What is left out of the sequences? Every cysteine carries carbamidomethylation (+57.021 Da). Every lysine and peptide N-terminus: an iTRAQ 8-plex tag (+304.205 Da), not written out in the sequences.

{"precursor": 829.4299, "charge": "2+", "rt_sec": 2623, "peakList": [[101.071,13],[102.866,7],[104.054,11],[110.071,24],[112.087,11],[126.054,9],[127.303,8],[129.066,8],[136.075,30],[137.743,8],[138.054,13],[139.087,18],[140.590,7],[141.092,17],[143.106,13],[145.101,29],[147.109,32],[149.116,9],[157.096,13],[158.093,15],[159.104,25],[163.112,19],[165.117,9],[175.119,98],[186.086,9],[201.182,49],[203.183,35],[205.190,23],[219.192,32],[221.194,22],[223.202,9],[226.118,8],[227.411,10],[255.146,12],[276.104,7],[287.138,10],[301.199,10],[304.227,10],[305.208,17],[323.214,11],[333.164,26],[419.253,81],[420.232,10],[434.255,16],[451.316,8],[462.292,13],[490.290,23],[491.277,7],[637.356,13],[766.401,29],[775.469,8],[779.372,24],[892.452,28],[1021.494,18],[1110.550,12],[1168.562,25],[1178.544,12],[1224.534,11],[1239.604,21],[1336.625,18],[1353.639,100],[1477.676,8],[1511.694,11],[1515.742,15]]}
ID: NAFEISGSMIER
Posterior probability: 99%
Mods: only the fixed ones
Molecular formula: C64[13C]7H116N19[15N]O23S
Calculated monoisotopic mass: 1656.8448 Da
Explained intensity: 33%
Precursor neutral mass: 1656.845 Da
Order taken from the database: S6-E11
Assignments: 104.054 imm(M); 112.087 imm(R-NH3); 158.093 y1-NH3; 175.119 y1; 419.253 b1; 462.292 a2; 490.290 b2; 637.356 b3; 766.401 b4; 779.372 y7; 892.452 y8; 1021.494 y9; 1168.562 y10; 1239.604 y11

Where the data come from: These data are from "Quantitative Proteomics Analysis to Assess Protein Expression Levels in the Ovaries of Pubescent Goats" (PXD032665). The biological material was derived from Capra hircus. Conditions of this sample: strain: Anhui white goat; material: ovary; itraq mix: prepubertal and pubertal ovaries. Proteins were subjected to digestion with trypsin. The mass spectrometer was Q Exactive HF.